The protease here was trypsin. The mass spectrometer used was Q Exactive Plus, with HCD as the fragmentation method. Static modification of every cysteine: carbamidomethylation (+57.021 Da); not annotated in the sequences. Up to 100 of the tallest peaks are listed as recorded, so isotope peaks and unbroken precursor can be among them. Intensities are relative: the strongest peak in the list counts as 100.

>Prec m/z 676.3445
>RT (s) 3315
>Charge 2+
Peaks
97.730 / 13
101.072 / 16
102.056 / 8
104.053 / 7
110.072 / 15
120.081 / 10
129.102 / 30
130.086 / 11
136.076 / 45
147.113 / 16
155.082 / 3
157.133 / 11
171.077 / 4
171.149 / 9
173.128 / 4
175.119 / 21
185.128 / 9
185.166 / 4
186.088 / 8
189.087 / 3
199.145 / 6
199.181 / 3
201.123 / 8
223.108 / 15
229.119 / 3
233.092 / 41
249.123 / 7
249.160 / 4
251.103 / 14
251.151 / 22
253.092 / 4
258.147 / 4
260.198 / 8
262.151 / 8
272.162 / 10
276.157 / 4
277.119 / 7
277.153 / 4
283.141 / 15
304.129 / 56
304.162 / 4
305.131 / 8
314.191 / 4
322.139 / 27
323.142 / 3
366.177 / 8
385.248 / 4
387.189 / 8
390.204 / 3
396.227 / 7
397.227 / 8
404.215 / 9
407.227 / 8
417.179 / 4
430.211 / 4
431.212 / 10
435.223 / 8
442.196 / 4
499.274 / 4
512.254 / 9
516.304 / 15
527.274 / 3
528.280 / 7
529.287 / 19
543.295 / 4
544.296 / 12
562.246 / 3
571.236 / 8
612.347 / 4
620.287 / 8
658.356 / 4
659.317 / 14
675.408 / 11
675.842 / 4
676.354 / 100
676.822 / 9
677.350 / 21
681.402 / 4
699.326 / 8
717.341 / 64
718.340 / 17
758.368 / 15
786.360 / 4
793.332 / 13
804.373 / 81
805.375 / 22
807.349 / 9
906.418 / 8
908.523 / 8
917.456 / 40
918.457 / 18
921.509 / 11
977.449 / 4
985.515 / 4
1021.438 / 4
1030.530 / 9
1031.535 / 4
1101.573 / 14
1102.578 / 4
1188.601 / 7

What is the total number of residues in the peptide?
It contains 12 residues.

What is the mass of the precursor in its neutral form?
1350.674 Da, from (m/z − 1.00728) × 2.

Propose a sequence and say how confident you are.
YSALLSPSEQEK
Match probability: 90%

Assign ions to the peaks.
* 147.113 = y1
* 276.157 = y2
* 404.215 = y3
* 620.287 = y5
* 717.341 = y6
* 804.373 = y7
* 917.456 = y8
* 1030.530 = y9
* 1101.573 = y10
* 1188.601 = y11
* 251.103 = b2
* 322.139 = b3
* 435.223 = b4
* 129.102 = y1-H2O
* 130.086 = y1-NH3
* 258.147 = y2-H2O
* 387.189 = y3-NH3
* 699.326 = y6-H2O
* 786.360 = y7-H2O
* 233.092 = b2-H2O
* 304.129 = b3-H2O
* 223.108 = a2
* 407.227 = a4
* 157.133 = int. AL-CO
* 173.128 = int. LS-CO
* 185.128 = int. AL
* 201.123 = int. LS
* 272.162 = int. SAL
* 442.196 = int. PSEQ
* 571.236 = int. PSEQE
* 101.072 = imm Q
* 102.056 = imm E
* 136.076 = imm Y
* 305.131 = b3-H2O M+1
* 323.142 = b3 M+1
* 718.340 = y6 M+1
* 805.375 = y7 M+1
* 918.457 = y8 M+1
* 1031.535 = y9 M+1
* 1102.578 = y10 M+1